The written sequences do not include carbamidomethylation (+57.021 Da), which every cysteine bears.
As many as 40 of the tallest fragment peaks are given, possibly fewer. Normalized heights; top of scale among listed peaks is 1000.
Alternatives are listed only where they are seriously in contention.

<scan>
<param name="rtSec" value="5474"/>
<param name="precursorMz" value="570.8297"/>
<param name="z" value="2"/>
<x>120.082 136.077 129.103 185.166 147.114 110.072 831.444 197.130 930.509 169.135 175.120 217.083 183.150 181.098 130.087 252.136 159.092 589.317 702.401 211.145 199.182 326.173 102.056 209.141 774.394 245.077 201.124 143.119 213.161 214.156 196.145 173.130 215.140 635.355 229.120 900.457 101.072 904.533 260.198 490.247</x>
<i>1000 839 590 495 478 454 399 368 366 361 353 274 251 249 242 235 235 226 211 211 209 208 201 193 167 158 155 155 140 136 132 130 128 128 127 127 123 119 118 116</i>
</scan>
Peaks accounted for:
175.120 → y1 +R
490.247 → y4 +MPS
589.317 → y5 +V
702.401 → y6 +I
831.444 → y7 +E
930.509 → y8 +V
211.145 → b2 +LP
183.150 → a2
102.056 → imm. E
Shortlist:
1. LPVEIVMPSR (prob. 99%)
Mods: none; Chemical formula: C51H89N13O14S; Theoretical neutral mass: 1139.6373 Da; Precursor error: +6.6 ppm; Bond coverage: 6 of 9; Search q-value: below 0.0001; Precursor neutral mass: 1139.645 Da; Stretches of unproven order: L1-P2, M7-S9

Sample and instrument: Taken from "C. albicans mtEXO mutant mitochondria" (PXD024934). Origin (species): Candida albicans. Sample details: material: isolated mitochondria; extract: FASP trypsin digest. Proteins were cut into peptides with trypsin. Instrument and fragmentation method: LTQ Orbitrap Elite, HCD.